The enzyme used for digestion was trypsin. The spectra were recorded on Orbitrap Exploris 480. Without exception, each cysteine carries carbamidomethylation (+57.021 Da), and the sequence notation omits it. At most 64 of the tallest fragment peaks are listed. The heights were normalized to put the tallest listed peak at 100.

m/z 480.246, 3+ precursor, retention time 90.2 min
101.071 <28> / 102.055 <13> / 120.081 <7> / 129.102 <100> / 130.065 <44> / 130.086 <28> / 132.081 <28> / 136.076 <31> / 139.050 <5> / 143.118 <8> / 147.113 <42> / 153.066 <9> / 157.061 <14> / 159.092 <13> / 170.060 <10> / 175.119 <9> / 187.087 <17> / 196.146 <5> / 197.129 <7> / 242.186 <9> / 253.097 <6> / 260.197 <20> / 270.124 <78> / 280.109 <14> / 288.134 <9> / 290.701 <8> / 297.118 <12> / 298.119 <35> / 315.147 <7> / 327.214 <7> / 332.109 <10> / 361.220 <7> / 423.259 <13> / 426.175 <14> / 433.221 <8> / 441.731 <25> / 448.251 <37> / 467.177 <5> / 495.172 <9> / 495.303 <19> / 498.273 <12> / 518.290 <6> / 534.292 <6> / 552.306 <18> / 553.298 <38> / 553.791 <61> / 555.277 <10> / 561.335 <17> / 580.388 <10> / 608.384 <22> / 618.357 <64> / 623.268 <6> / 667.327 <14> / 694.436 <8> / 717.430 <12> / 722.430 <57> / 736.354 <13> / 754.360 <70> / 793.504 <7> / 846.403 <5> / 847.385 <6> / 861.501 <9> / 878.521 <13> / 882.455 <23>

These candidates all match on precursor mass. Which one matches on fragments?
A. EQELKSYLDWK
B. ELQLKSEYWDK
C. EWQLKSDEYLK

C (EWQLKSDEYLK). b and y ions that find a matching peak: 1 for A, 1 for B and 9 for C.

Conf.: 99%
Assigned peaks:
- y1, 147.113
- y2, 260.197
- y3, 423.259
- y4, 552.306
- y5, 667.327
- y6, 754.360
- y7, 882.455
- y7 2+, 441.731
- y8 2+, 498.273
- y1-H2O, 129.102
- y1-NH3, 130.086
- y2-H2O, 242.186
- y4-H2O, 534.292
- y6-H2O, 736.354
- y7-NH3 2+, 433.221
- y9-H2O 2+, 553.298
- y9-NH3 2+, 553.791
- b2-H2O, 298.119
- b3-H2O, 426.175
- a1, 102.055
- a2, 288.134
- internal SDE, 332.109
- internal SDEY, 495.172
- Q immonium, 101.071
- Y immonium, 136.076
- W immonium, 159.092